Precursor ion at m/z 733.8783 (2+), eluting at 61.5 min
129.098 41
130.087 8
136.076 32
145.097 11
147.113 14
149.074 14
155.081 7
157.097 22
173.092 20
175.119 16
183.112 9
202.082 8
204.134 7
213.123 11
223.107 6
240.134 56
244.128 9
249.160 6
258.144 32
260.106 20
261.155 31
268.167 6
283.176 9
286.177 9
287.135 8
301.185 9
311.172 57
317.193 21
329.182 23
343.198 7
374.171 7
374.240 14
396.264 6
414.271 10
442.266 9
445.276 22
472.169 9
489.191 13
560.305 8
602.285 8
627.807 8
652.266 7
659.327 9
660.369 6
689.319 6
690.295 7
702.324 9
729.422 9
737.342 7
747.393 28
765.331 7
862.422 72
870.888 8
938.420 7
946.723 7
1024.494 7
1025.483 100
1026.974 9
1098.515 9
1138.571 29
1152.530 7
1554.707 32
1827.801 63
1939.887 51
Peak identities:
y1: 147.113
y2: 261.155
y3: 374.240
y4: 445.276
y6: 660.369
y7: 747.393
y8: 862.422
y9: 1025.483
y10: 1138.571
b2: 157.097
b3: 258.144
b4: 329.182
b5: 442.266
y1-NH3: 130.087
y2-NH3: 244.128
b3-H2O: 240.134
b4-H2O: 311.172
a4: 301.185
a5: 414.271
internal TA-CO: 145.097
internal TA-H2O: 155.081
internal TA: 173.092
internal TAL-H2O: 268.167
internal TAL: 286.177
internal TNA: 287.135
immonium Y: 136.076
Top hit: GVTALYN(deam)STNAINK
Est. probability: 0.95
Calculated mass: 1465.7413 Da | Precursor error: +0.5 ppm | Explained intensity: 56% | Bond coverage: 11 of 13 | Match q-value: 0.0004 | Protein match: Uncharacterized protein (g.21069, A0A1B6ENF8) | Observed mass: 1465.742 Da | Order not fixed by the main ion series: G1-V2, T9-N10

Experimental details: Spermatostyles microdissected from seminal vesicles, sperm removed, solubilised in Laemmli buffer, separated by SDS-PAGE into 4 slices, in-gel trypsin digestion; nanoLC C18 90 min gradient on Orbitrap Fusion Lumos, data-dependent top-20 CID MS/MS. Sample conditions: organism: Cuerna striata; material: spermatostyles (pooled from several males); extract: SDS-PAGE gel slice, in-gel tryptic digest; fraction: gel slice 3. Digested with trypsin. Mass spectrometer used: Orbitrap Fusion Lumos.